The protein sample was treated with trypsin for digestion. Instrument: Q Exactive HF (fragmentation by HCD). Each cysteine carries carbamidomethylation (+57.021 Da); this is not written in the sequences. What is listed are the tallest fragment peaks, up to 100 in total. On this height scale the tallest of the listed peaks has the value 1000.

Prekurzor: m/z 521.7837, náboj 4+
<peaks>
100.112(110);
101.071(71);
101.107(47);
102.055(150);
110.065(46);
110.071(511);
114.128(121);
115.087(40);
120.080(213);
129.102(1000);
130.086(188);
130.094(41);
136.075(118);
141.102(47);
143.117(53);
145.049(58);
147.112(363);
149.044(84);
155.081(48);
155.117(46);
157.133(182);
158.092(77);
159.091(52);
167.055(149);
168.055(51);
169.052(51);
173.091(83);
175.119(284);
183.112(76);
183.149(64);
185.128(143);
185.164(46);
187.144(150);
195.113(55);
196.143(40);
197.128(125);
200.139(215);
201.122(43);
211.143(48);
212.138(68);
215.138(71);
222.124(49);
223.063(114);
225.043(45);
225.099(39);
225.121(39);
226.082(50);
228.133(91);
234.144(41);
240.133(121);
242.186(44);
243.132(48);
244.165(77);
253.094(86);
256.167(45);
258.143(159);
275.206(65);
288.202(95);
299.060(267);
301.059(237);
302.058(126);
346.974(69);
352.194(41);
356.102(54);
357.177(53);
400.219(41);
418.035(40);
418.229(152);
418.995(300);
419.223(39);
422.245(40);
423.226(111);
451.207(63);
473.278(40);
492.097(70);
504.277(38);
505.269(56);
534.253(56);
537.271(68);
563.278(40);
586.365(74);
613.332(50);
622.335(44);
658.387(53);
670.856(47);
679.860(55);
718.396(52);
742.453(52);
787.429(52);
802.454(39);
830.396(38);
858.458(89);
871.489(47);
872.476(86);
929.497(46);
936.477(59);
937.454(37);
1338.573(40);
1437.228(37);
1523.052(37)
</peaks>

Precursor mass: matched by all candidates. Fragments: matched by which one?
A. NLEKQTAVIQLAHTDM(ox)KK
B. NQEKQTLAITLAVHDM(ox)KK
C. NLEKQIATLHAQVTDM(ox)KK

Choice C, NLEKQIATLHAQVTDM(ox)KK. b and y ions matched in the spectrum: 7 for A, 4 for B and 9 for C.

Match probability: 99%
Fragment annotation: 101.07 imm Q, 101.11 imm K, 102.06 imm E, 110.07 imm H, 129.10 y1-H2O, 130.09 y1-NH3, 147.11 y1, 200.14 a2, 228.13 b2, 275.21 y2, 357.18 b3, 422.25 y3, 537.27 y4, 613.33 b5, 670.86 y12-H2O^2+, 679.86 y12^2+, 936.48 y8